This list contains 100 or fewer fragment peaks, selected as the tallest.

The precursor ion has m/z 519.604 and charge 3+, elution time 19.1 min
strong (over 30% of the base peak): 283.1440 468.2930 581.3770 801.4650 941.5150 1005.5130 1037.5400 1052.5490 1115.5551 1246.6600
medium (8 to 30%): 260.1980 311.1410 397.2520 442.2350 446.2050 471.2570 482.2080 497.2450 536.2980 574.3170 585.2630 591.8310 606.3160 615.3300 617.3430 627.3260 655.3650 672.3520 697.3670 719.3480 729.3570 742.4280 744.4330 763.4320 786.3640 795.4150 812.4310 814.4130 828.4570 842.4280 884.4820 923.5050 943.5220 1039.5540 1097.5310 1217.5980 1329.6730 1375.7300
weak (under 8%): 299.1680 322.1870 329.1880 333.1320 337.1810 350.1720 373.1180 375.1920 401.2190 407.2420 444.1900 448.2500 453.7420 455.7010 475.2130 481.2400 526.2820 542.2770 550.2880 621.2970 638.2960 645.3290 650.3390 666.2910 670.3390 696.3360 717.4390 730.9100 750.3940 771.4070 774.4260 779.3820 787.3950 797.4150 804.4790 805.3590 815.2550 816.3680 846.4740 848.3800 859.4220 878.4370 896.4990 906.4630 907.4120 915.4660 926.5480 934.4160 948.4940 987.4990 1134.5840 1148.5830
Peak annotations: y2 260.1980, y3 397.2520, y4 468.2930, y5 581.3770, y6 744.4330, y7 801.4650, y8 948.4940, y9 1005.5130, y11 1246.6600, y12++ 697.3670, b2 311.1410, y9-CH4SO 941.5150, y11-NH3++ 615.3300, a2 283.1440, int. IAH 322.1870, int. LQGM[+15.9949] 446.2050
ID: YFLQGM[+15.9949]GYIAHLK (0.99)
Molecular formula: C74H109N17O18S; Theoretical neutral mass: 1555.7857 Da; Bond coverage: 10 of 12; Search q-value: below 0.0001; Source protein: Protein NDRG4 (Ndrg4, Q8BTG7); Protein positions: 281-293; Organism: Mus musculus; Observed mass: 1555.790 Da; Order not shown by the fragments: L3-Q4, L12-K13

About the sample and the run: Species of origin: Mus musculus. Sample conditions: extract: BONCAT-labelled protein enrichment (DBCO beads). Cleavage enzyme: trypsin. Mass spectrometer used: timsTOF Pro.